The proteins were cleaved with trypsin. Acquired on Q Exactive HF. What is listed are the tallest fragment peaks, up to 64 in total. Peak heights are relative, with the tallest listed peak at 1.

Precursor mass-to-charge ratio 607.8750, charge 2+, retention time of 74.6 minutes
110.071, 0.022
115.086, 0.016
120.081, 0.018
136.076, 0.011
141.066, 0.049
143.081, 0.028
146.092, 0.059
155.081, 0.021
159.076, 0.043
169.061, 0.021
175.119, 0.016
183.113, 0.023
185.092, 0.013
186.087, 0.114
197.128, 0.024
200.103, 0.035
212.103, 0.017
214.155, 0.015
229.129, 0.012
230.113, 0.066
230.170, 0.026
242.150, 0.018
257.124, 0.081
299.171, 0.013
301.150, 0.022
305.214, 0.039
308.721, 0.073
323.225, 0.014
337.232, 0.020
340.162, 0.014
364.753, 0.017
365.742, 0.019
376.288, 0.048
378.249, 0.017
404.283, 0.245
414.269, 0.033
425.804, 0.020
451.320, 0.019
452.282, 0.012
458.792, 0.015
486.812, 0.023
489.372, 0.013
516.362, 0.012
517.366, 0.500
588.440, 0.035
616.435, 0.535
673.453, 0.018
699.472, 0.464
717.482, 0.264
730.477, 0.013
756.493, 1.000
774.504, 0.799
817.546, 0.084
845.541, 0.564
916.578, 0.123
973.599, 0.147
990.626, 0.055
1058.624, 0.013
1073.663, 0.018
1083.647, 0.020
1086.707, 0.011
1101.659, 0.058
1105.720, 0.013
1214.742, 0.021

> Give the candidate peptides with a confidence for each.
[+304.2071]-LVVGGPQQL (0.90)

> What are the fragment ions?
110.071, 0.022 [?]
115.086, 0.016 [?]
120.081, 0.018 [?]
136.076, 0.011 [?]
141.066, 0.049 [?]
143.081, 0.028 [?]
146.092, 0.059 [?]
155.081, 0.021 [?]
159.076, 0.043 [?]
169.061, 0.021 [?]
175.119, 0.016 [?]
183.113, 0.023 [?]
185.092, 0.013 [?]
186.087, 0.114 [?]
197.128, 0.024 [?]
200.103, 0.035 [?]
212.103, 0.017 [?]
214.155, 0.015 [?]
229.129, 0.012 [?]
230.113, 0.066 [?]
230.170, 0.026 [?]
242.150, 0.018 [y2-H2O]
257.124, 0.081 [?]
299.171, 0.013 [?]
301.150, 0.022 [?]
305.214, 0.039 [intact tag]
308.721, 0.073 [?]
323.225, 0.014 [?]
337.232, 0.020 [?]
340.162, 0.014 [?]
364.753, 0.017 [?]
365.742, 0.019 [?]
376.288, 0.048 [?]
378.249, 0.017 [?]
404.283, 0.245 [?]
414.269, 0.033 [?]
425.804, 0.020 [?]
451.320, 0.019 [?]
452.282, 0.012 [?]
458.792, 0.015 [?]
486.812, 0.023 [?]
489.372, 0.013 [a2]
516.362, 0.012 [?]
517.366, 0.500 [b2]
588.440, 0.035 [a3]
616.435, 0.535 [b3]
673.453, 0.018 [b4]
699.472, 0.464 [?]
717.482, 0.264 [?]
730.477, 0.013 [b5]
756.493, 1.000 [?]
774.504, 0.799 [?]
817.546, 0.084 [?]
845.541, 0.564 [?]
916.578, 0.123 [?]
973.599, 0.147 [?]
990.626, 0.055 [?]
1058.624, 0.013 [?]
1073.663, 0.018 [?]
1083.647, 0.020 [b8]
1086.707, 0.011 [?]
1101.659, 0.058 [?]
1105.720, 0.013 [?]
1214.742, 0.021 [parent]

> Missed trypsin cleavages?
Missed sites: 0.

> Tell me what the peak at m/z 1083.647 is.
It is b8 at m/z 1083.647: the first 8 residues (LVVGGPQQ), charge 1+.

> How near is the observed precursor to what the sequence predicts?
Error -0.1 ppm vs. calculated m/z 607.8750.